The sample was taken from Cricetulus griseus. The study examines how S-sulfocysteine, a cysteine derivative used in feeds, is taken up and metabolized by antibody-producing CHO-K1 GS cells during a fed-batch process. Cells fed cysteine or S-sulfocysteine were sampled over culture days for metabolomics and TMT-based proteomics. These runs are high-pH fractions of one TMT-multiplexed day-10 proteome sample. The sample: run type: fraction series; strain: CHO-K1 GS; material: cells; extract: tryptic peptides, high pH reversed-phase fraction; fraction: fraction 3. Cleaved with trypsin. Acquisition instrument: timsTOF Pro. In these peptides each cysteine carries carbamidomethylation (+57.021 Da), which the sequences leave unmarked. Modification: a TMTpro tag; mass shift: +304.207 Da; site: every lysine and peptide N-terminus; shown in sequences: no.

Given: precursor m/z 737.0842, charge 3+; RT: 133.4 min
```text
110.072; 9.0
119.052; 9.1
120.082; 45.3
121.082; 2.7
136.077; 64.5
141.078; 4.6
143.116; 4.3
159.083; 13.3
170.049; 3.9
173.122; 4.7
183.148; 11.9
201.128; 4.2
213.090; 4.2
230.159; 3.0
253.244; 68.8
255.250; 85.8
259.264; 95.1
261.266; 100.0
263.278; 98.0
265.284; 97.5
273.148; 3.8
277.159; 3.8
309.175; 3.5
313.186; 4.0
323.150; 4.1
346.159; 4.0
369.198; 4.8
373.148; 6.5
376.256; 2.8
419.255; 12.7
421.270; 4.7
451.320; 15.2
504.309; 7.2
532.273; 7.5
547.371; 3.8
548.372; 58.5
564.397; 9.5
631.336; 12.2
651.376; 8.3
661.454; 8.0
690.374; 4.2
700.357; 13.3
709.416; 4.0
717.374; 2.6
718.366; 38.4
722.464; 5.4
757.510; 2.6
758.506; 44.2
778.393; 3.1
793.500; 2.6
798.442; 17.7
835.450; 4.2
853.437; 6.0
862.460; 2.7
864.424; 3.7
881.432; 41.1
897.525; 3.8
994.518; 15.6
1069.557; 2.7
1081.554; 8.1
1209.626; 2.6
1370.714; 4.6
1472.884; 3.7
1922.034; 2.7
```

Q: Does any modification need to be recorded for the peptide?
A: No.

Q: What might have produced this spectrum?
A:
1. NPDSYLSAGEIPLPK - 0.99

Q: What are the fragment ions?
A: 136.077 (immonium Y) | 419.255 (b1) | 451.320 (y1) | 548.372 (y2) | 631.336 (b3) | 661.454 (y3) | 690.374 (a4) | 700.357 (b4-H2O) | 718.366 (b4) | 758.506 (y4) | 853.437 (a5) | 881.432 (b5) | 994.518 (b6) | 1081.554 (b7) | 1209.626 (b9)

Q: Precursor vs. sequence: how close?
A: The theoretical m/z is 737.0835, which gives an error of +0.9 ppm.

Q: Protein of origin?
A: Protein GPR107 isoform X4 (Gpr107, A0A9J7H019), residues 261 to 275 (shared; other genes: 1).